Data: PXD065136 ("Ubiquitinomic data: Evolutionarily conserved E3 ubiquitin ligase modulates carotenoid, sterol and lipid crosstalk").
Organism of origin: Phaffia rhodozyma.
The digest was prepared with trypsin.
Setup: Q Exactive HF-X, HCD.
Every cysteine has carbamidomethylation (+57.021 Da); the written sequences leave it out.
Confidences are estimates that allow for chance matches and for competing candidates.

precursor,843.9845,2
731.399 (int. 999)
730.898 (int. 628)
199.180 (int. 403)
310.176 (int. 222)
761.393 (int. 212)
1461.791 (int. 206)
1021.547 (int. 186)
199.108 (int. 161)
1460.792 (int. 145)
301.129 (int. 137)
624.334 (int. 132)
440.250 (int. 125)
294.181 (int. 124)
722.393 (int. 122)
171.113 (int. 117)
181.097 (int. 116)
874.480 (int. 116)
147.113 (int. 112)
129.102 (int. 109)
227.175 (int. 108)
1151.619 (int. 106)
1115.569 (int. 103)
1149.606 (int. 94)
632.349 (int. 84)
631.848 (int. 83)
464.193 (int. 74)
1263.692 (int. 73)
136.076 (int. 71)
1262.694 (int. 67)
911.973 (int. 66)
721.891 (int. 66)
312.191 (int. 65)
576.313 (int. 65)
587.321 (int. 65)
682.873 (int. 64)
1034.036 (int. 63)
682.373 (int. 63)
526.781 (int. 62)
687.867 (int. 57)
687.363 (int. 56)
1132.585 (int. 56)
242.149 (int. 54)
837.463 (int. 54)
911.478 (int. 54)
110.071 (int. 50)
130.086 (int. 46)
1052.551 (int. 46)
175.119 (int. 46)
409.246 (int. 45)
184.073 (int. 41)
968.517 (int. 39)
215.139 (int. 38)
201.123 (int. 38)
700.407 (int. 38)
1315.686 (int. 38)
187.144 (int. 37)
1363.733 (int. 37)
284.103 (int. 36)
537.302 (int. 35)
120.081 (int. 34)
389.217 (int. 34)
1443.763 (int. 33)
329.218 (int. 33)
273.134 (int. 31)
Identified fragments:
  147.113 y1
  310.176 y2
  409.246 y3
  537.302 y4
  624.334 y5
  761.393 y6
  874.480 y7
  1021.547 y8
  1149.606 y9
  1262.694 y10
  631.848 y10++
  1363.733 y11
  682.373 y11++
  1460.792 y12
  730.898 y12++
  227.175 b2
  129.102 y1-H2O
  130.086 y1-NH3
  1132.585 y9-NH3
  1443.763 y12-NH3
  721.891 y12-H2O++
  199.180 a2
  171.113 internal PT-CO
  181.097 internal PT-H2O
  187.144 internal TL-CO
  199.108 internal PT
  215.139 internal TL
  242.149 internal LQ
  294.181 internal IPT-H2O
  312.191 internal IPT
  389.217 internal LQF
  440.250 internal PTLQ
  587.321 internal PTLQF
  700.407 internal PTLQFI
  110.071 Imm-H
  120.081 Imm-F
  136.076 Imm-Y
  632.349 y10++ isotope
  682.873 y11++ isotope
  731.399 y12++ isotope
  1263.692 y10 isotope
  1461.791 y12 isotope
Proposed sequence: LIPTLQFIHSQVYK
ID confidence: very high
Elemental formula: C81H127N19O20
Calculated monoisotopic mass: 1685.9505 Da
Precursor mass error: +2.4 ppm
Explained intensity: 80%
From protein: Trafficking protein particle complex subunit (A0A0F7SM27)
Residues: 138-151
Taxon: Phaffia rhodozyma
Residues whose order the peaks leave open: none